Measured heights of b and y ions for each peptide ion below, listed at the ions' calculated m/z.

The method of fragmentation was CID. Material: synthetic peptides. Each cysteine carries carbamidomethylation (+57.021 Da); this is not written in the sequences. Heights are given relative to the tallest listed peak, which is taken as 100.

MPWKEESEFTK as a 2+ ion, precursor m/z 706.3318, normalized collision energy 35
229.101 1 b2
248.160 5 y2
370.677 1 y6²⁺
395.229 12 y3
401.184 1 b6²⁺
415.180 22 b3
435.198 1 y7²⁺
499.245 4 y8²⁺
509.221 1 b8²⁺
524.271 7 y4
543.275 9 b4
592.285 53 y9²⁺
611.304 19 y5
633.279 3 b10²⁺
640.812 100 y10²⁺
672.317 4 b5
740.346 19 y6
801.360 9 b6
869.389 67 y7
888.392 3 b7
997.484 40 y8
1017.435 12 b8
1164.503 10 b9
1183.563 27 y9
1265.551 8 b10
1280.616 9 y10

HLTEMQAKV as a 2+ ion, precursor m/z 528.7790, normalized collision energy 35
223.142 22 y4²⁺
241.124 1 b4²⁺
246.181 10 y2
251.150 58 b2
288.662 1 y5²⁺
306.644 1 b5²⁺
317.218 6 y3
352.198 5 b3
353.184 1 y6²⁺
370.673 3 b6²⁺
403.707 1 y7²⁺
406.192 3 b7²⁺
445.277 3 y4
460.250 3 y8²⁺
470.239 21 b8²⁺
481.241 9 b4
576.317 10 y5
612.281 8 b5
705.360 8 y6
740.340 27 b6
806.408 100 y7
811.377 77 b7
919.492 17 y8
939.472 5 b8

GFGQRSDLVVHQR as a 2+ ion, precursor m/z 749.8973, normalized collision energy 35
262.119 2 b3
303.178 14 y2
317.159 3 b6²⁺
376.232 1 y6²⁺
390.177 7 b4
431.214 5 b8²⁺
440.236 56 y3
477.262 6 y8²⁺
480.749 4 b9²⁺
530.283 7 b10²⁺
539.305 55 y4
546.278 41 b5
555.312 20 y9²⁺
598.812 40 b11²⁺
619.342 11 y10²⁺
633.310 19 b6
638.373 28 y5
647.852 27 y11²⁺
662.841 36 b12²⁺
721.387 28 y12²⁺
751.457 19 y6
861.421 21 b8
866.484 30 y7
953.516 74 y8
960.490 53 b9
1059.558 100 b10
1196.617 48 b11
1237.676 2 y10
1324.676 56 b12
1441.766 1 y12

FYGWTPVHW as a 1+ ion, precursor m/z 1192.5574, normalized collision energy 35
342.156 10 y2
441.224 2 y3
538.277 62 y4
554.240 1 b4
639.325 18 y5
655.287 4 b5
752.340 1 b6
825.404 7 y6
851.409 11 b7
882.426 23 y7
988.468 100 b8
1045.489 12 y8

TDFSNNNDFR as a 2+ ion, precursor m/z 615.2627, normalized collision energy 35
175.119 1 y1
217.082 8 b2
322.187 43 y2
333.154 1 y5²⁺
364.150 11 b3
390.175 2 y6²⁺
433.691 6 y7²⁺
437.214 11 y3
451.182 6 b4
507.225 100 y8²⁺
551.257 17 y4
564.739 3 y9²⁺
565.225 7 b5
665.300 23 y5
679.268 4 b6
779.343 33 y6
793.311 3 b7
866.375 59 y7
908.338 24 b8
1013.444 28 y8
1055.406 3 b9
1128.470 1 y9